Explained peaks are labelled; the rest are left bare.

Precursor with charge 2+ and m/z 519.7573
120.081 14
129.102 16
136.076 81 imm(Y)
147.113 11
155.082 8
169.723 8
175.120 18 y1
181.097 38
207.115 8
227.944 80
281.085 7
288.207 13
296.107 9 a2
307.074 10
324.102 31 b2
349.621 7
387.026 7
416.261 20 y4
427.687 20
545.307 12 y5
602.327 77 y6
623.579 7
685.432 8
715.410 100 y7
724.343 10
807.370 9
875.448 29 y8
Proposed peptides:
* YC[Carbamidomethyl]LGEGLAR: 99%
Precursor mass error: +3.5 ppm; Matched intensity: 58%; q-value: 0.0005; Measured neutral mass: 1037.500 Da; Residues whose order the peaks leave open: G6-A8

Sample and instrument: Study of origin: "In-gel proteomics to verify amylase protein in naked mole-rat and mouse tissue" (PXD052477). Species listed for the study: Mus musculus and Heterocephalus glaber. Tissue homogenized in RIPA, SDS-PAGE, gel bands (22-65 kDa) excised, reduced, alkylated, trypsin digested, StageTip cleanup; nanoLC C18 on Orbitrap Exploris 480 with FAIMS (-40/-60 V), DDA top 12. Experimental condition: extract: in-gel tryptic digest. Proteolysis was carried out with trypsin. Spectra were recorded on Orbitrap Exploris 480 using HCD fragmentation.